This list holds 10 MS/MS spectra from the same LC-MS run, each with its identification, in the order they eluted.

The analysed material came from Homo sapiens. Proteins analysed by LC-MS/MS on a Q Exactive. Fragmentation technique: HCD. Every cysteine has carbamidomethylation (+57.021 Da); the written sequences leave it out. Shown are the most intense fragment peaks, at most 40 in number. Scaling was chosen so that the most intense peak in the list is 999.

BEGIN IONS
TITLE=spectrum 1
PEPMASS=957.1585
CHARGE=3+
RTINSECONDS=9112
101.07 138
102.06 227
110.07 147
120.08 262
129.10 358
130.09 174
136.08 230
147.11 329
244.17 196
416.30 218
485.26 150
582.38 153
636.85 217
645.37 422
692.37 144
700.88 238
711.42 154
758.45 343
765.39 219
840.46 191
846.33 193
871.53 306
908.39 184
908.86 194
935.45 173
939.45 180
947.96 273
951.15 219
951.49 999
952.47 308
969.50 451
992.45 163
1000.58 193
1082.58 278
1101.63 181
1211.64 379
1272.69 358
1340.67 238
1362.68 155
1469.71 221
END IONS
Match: RIAQLEEELEEEQGNTELINDRLK
Conf.: confident
Modified residues: none; Molecular formula: C120H201N35O46; Error: +2.5 ppm; Protein: Myosin-9 (MYH9, P35579); Residues: 1730-1753
Explained peaks: 147.11 = y1 | 416.30 = y3 | 645.37 = y5 | 758.45 = y6 | 871.53 = y7 | 1000.58 = y8 | 1101.63 = y9 | 1272.69 = y11 | 636.85 = y11^2 | 700.88 = y12^2 | 765.39 = y13^2 | 582.38 = b5 | 711.42 = b6 | 840.46 = b7 | 969.50 = b8 | 485.26 = b8^2 | 1082.58 = b9 | 1211.64 = b10 | 1340.67 = b11 | 1469.71 = b12 | 935.45 = b16^2 | 129.10 = y1-H2O | 130.09 = y1-NH3 | 692.37 = y12-NH3^2 | 952.47 = b8-NH3 | 951.15 = p-H2O^3 | 951.49 = p-NH3^3 | 101.07 = immonium Q | 102.06 = immonium E

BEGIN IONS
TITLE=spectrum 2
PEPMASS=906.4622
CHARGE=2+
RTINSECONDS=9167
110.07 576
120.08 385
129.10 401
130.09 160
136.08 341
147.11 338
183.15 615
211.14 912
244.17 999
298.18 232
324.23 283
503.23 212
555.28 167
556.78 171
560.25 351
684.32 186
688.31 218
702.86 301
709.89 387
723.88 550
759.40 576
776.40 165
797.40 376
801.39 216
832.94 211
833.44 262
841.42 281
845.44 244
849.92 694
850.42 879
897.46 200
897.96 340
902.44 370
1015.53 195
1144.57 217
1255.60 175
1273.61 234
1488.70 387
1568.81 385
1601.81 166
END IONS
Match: IPLSQEEITLQGHAFE
Conf.: confident
Modified residues: none; Molecular formula: C81H126N20O27; Error: -0.2 ppm; Protein: Methylcrotonoyl-CoA carboxylase subunit alpha, mitochondrial (MCCC1, Q96RQ3); Residues: 368-383
Explained peaks: 503.23 = y4 | 560.25 = y5 | 688.31 = y6 | 801.39 = y7 | 902.44 = y8 | 1015.53 = y9 | 1144.57 = y10 | 1273.61 = y11 | 1488.70 = y13 | 849.92 = y15^2 | 211.14 = b2 | 324.23 = b3 | 797.40 = b7 | 723.88 = b13^2 | 759.40 = b14^2 | 832.94 = b15^2 | 1255.60 = y11-H2O | 841.42 = y15-NH3^2 | 183.15 = a2 | 897.46 = p-H2O^2 | 897.96 = p-NH3^2 | 298.18 = internal PLS | 555.28 = internal PLSQE | 684.32 = internal PLSQEE | 110.07 = immonium H | 120.08 = immonium F | 833.44 = b15^2+i | 850.42 = y15^2+i

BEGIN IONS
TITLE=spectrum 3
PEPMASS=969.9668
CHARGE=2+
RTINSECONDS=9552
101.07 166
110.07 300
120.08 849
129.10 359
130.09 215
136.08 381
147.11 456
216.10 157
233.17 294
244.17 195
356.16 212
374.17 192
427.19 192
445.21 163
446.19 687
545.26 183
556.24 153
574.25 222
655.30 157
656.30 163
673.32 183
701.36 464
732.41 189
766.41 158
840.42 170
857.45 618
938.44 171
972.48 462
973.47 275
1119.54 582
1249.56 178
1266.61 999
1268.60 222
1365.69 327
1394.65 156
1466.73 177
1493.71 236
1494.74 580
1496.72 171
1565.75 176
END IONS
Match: ASNTAEVFFDGVRVPSEN
Conf.: confident
Modified residues: none; Molecular formula: C84H127N23O30; Error: +3.7 ppm; Protein: Very long-chain specific acyl-CoA dehydrogenase, mitochondrial (ACADVL, P49748); Residues: 304-321
Explained peaks: 446.19 = y4 | 545.26 = y5 | 701.36 = y6 | 857.45 = y8 | 972.48 = y9 | 1119.54 = y10 | 1266.61 = y11 | 1365.69 = y12 | 1494.74 = y13 | 1565.75 = y14 | 374.17 = b4 | 445.21 = b5 | 574.25 = b6 | 673.32 = b7 | 1394.65 = b13 | 1493.71 = b14 | 840.42 = y8-NH3 | 356.16 = b4-H2O | 427.19 = b5-H2O | 556.24 = b6-H2O | 655.30 = b7-H2O | 656.30 = b7-NH3 | 216.10 = internal NT | 120.08 = immonium F

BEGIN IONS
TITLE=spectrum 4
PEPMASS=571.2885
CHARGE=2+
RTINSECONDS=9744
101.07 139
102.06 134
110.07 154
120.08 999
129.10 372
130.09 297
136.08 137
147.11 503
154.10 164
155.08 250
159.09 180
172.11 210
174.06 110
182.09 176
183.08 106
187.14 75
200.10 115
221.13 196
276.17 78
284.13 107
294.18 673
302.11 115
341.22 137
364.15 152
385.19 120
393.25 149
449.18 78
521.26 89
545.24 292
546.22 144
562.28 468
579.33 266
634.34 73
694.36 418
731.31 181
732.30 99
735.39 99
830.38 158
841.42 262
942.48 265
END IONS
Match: QATFDWVFK
Conf.: confident
Modified residues: none; Molecular formula: C56H76N12O14; Error: +1.8 ppm
Explained peaks: 147.11 = y1 | 294.18 = y2 | 393.25 = y3 | 579.33 = y4 | 694.36 = y5 | 841.42 = y6 | 942.48 = y7 | 200.10 = b2 | 129.10 = y1-H2O | 130.09 = y1-NH3 | 276.17 = y2-H2O | 182.09 = b2-H2O | 183.08 = b2-NH3 | 284.13 = b3-NH3 | 545.24 = b5-H2O | 546.22 = b5-NH3 | 731.31 = b6-H2O | 732.30 = b6-NH3 | 830.38 = b7-H2O | 101.07 = a1 | 172.11 = a2 | 562.28 = p-H2O^2 | 302.11 = internal DW | 364.15 = internal TFD | 449.18 = internal FDW | 120.08 = immonium F | 159.09 = immonium W

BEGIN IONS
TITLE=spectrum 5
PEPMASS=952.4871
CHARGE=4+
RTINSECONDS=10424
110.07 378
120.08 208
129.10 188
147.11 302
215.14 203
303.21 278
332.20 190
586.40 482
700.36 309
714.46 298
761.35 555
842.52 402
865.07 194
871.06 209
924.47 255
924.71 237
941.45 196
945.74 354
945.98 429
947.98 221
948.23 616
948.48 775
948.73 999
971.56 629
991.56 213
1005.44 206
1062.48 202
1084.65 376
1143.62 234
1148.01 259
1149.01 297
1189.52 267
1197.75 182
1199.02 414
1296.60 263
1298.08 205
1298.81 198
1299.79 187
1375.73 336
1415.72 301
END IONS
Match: [+42.0106]-RLCQPEGIHICDGTEAENTATLTLLEQQGLIRK
Conf.: probable
Modified residues: acetylation on the N-terminus; Molecular formula: C160H268N48O55S2; Error: +2.7 ppm; Protein: Phosphoenolpyruvate carboxykinase [GTP], mitochondrial (PCK2, Q16822); Residues: 53-85
Explained peaks: 147.11 = y1 | 303.21 = y2 | 586.40 = y5 | 714.46 = y6 | 842.52 = y7 | 971.56 = y8 | 1084.65 = y9 | 1143.62 = y21^2 | 761.35 = b12^2 | 1148.01 = b20^2 | 129.10 = y1-H2O | 991.56 = y18-NH3^2 | 1189.52 = b21-H2O^2 | 1296.60 = b23-H2O^2 | 947.98 = p-H2O^4 | 948.23 = p-NH3^4 | 215.14 = internal TL | 110.07 = immonium H | 948.48 = p-NH3^4+i | 948.73 = p-NH3^4+2i

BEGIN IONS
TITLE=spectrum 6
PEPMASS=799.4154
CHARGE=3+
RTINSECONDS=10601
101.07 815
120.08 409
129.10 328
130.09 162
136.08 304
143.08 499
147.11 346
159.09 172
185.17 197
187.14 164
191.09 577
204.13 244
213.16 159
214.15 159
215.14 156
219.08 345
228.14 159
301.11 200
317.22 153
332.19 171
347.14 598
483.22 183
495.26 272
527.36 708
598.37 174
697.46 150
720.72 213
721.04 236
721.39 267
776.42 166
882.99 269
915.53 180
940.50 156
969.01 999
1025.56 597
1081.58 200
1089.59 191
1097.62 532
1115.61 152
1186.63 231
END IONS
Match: SMQIGDTIEFRGPSGLLVYQGK
Conf.: probable
Modified residues: none; Molecular formula: C106H170N28O33S; Error: +1.6 ppm; Protein: NADH-cytochrome b5 reductase 3 (CYB5R3, P00387); Residues: 133-154
Explained peaks: 147.11 = y1 | 204.13 = y2 | 332.19 = y3 | 495.26 = y4 | 882.99 = y16^2 | 940.50 = y17^2 | 969.01 = y18^2 | 1025.56 = y19^2 | 1089.59 = y20^2 | 219.08 = b2 | 347.14 = b3 | 129.10 = y1-H2O | 130.09 = y1-NH3 | 191.09 = a2 | 185.17 = internal LV-CO | 187.14 = internal TI-CO | 213.16 = internal LV | 215.14 = internal TI | 101.07 = immonium Q | 120.08 = immonium F | 136.08 = immonium Y

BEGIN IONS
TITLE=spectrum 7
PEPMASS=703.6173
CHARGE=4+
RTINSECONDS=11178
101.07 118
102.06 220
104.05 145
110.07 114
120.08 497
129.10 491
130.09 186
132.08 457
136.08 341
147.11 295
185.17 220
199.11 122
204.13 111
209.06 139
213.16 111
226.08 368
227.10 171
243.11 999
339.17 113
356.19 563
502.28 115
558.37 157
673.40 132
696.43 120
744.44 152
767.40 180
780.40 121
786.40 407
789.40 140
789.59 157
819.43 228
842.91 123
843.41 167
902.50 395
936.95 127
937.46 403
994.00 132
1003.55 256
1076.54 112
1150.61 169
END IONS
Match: NQLVGPESIAHIGDVMFTGTADGRVVK
Conf.: probable
Modified residues: none; Molecular formula: C122H199N35O39S; Error: +0.6 ppm; Protein: Adipocyte plasma membrane-associated protein (APMAP, Q9HDC9); Residues: 97-123
Explained peaks: 147.11 = y1 | 558.37 = y5 | 673.40 = y6 | 744.44 = y7 | 902.50 = y9 | 1003.55 = y10 | 502.28 = y10^2 | 767.40 = y22^3 | 786.40 = y23^3 | 819.43 = y24^3 | 243.11 = b2 | 356.19 = b3 | 129.10 = y1-H2O | 130.09 = y1-NH3 | 226.08 = b2-NH3 | 339.17 = b3-NH3 | 185.17 = internal LV-CO | 199.11 = internal PE-CO | 213.16 = internal LV | 227.10 = internal PE | 101.07 = immonium Q | 102.06 = immonium E | 104.05 = immonium M | 110.07 = immonium H | 120.08 = immonium F

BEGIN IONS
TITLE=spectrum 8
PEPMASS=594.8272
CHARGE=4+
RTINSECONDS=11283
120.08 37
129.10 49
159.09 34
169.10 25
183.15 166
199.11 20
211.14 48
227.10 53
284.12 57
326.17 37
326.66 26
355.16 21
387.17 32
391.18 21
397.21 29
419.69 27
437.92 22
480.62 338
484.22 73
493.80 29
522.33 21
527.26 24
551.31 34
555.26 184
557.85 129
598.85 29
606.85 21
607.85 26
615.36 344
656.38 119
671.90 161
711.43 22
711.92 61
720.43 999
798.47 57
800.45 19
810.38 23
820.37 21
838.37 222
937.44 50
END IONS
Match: PAWEAPEGVPIDAIIFGGRRPK
Conf.: probable
Modified residues: none; Molecular formula: C110H170N30O29; Error: +2.0 ppm; Protein: Phosphoenolpyruvate carboxykinase [GTP], mitochondrial (PCK2, Q16822); Residues: 436-457
Explained peaks: 522.33 = y9^2 | 557.85 = y10^2 | 615.36 = y11^2 | 671.90 = y12^2 | 720.43 = y13^2 | 480.62 = y13^3 | 798.47 = y15^2 | 169.10 = b2 | 484.22 = b4 | 555.26 = b5 | 838.37 = b8 | 937.44 = b9 | 129.10 = y1-H2O | 800.45 = y7-NH3 | 606.85 = y11-NH3^2 | 711.43 = y13-H2O^2 | 711.92 = y13-NH3^2 | 820.37 = b8-H2O | 527.26 = a5 | 810.38 = a8 | 183.15 = internal PI-CO | 199.11 = internal PE-CO | 211.14 = internal PI | 227.10 = internal PE | 284.12 = internal PEG | 326.17 = internal PID | 355.16 = internal APEG | 387.17 = internal AWE | 397.21 = internal PIDA | 120.08 = immonium F | 159.09 = immonium W

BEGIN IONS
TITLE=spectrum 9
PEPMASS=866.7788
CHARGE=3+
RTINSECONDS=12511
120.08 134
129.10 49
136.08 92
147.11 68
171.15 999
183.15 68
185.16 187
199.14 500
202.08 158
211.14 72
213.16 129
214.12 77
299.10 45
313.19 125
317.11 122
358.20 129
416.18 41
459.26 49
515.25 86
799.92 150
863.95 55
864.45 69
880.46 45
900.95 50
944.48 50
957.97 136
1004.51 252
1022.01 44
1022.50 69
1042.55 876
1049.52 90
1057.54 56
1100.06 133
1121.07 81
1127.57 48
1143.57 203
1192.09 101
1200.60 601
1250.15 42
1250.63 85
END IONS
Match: VVNSDPVEEAIRFAQRVSDQPLE
Conf.: probable
Modified residues: none; Molecular formula: C112H180N32O39; Error: +2.3 ppm; Protein: Peroxisomal bifunctional enzyme (EHHADH, Q08426); Residues: 172-194
Explained peaks: 358.20 = y3 | 944.48 = y16^2 | 1042.55 = y18^2 | 1100.06 = y19^2 | 1143.57 = y20^2 | 1200.60 = y21^2 | 199.14 = b2 | 313.19 = b3 | 515.25 = b5 | 1121.07 = b20^2 | 1192.09 = y21-NH3^2 | 171.15 = a2 | 183.15 = internal PL-CO | 202.08 = internal NS | 211.14 = internal PL | 214.12 = internal VN | 299.10 = internal NSD-H2O | 317.11 = internal NSD | 416.18 = internal VNSD | 120.08 = immonium F

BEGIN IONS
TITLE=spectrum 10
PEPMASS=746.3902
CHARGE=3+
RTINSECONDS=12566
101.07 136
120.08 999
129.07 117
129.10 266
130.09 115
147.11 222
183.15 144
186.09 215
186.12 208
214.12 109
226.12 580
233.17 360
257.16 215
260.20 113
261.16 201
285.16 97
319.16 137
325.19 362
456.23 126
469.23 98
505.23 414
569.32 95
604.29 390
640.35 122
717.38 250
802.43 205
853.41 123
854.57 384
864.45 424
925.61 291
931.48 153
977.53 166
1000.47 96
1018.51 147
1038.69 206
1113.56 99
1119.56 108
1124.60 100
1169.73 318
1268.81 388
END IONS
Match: LFPIEEAQGQFLFIVGEGDK
Conf.: probable
Modified residues: none; Molecular formula: C105H157N23O31; Error: +3.2 ppm; Protein: Bile acid-CoA:amino acid N-acyltransferase (BAAT, Q14032); Residues: 310-329
Explained peaks: 147.11 = y1 | 319.16 = y3 | 505.23 = y5 | 604.29 = y6 | 717.38 = y7 | 864.45 = y8 | 977.53 = y9 | 1124.60 = y10 | 261.16 = b2 | 1113.56 = b10 | 129.10 = y1-H2O | 130.09 = y1-NH3 | 931.48 = y17-H2O^2 | 233.17 = a2 | 186.09 = internal QG | 469.23 = internal PIEE | 101.07 = immonium Q | 120.08 = immonium F